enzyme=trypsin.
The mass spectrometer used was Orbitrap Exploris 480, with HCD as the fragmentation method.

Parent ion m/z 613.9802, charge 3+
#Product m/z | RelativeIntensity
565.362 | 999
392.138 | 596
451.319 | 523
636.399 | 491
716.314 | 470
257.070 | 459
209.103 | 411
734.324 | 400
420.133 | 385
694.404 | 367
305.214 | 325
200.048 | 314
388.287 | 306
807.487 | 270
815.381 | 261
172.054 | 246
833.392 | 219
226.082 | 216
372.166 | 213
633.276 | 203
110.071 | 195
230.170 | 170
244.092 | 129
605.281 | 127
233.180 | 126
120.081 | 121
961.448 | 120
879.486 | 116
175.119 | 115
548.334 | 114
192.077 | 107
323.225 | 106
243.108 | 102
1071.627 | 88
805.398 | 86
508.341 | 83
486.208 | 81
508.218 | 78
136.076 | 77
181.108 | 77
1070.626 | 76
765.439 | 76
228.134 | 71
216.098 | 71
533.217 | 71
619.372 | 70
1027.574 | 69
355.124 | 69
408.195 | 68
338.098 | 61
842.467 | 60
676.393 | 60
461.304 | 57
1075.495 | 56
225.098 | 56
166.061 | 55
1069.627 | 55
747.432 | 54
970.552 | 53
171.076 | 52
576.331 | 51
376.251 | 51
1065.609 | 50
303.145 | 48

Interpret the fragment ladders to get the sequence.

Precursor record: m/z 613.9802 | charge 3+ | neutral mass 1838.919 Da.

Take water plus a proton (19.018) as the start and read the y series from the C-terminus:
y1 451.319: +432.301 = K(+304.21)
y2 565.362: +114.043 = N
y3 636.399: +71.037 = A
y4 765.439: +129.040 = E
y5 879.486: +114.047 = N
Last y -> MH+ (whole peptide): 960.44 = an unread stretch

With a proton (1.007) as the starting point, the b ladder from the N-terminus reads:
b2 209.103: +208.096 = a gap consistent with A + H
b3 372.166: +163.063 = Y
b(n) 486.208: +114.042 = possibly N, or G + G
b(n) 633.276: +147.068 = F
b(n) 734.324: +101.048 = T
b(n) 833.392: +99.068 = V
b(n) 961.448: +128.056 = Q
b(n) 1075.495: +114.047 = N

From these steps alone: [208.096 Da]Y[114.042 Da]FTVQNEANK[TMTpro].

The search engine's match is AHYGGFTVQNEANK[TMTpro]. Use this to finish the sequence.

Gap 208.096 -> AH (208.096)
Gap 114.042 -> GG (114.043)
The peptide's calculated mass is 1838.924 Da.

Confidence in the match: 99%
Peak labels: imm(H) 110.07 | imm(F) 120.08 | imm(Y) 136.08 | a2 181.11 | b2 209.10 | internal NE-CO 216.10 | internal NE-H2O 226.08 | internal VQ 228.13 | internal QN 243.11 | internal NE 244.09 | tag ion 305.21 | b3 372.17 | b8-H2O++ 408.20 | y1 451.32 | b5 486.21 | y2-NH3 548.33 | y2 565.36 | a6 605.28 | y3-NH3 619.37 | b6 633.28 | y3 636.40 | b7-H2O 716.31 | b7 734.32 | y4-H2O 747.43 | y4 765.44 | a8 805.40 | b8-H2O 815.38 | b8 833.39 | y5 879.49 | b9 961.45 | b10 1075.50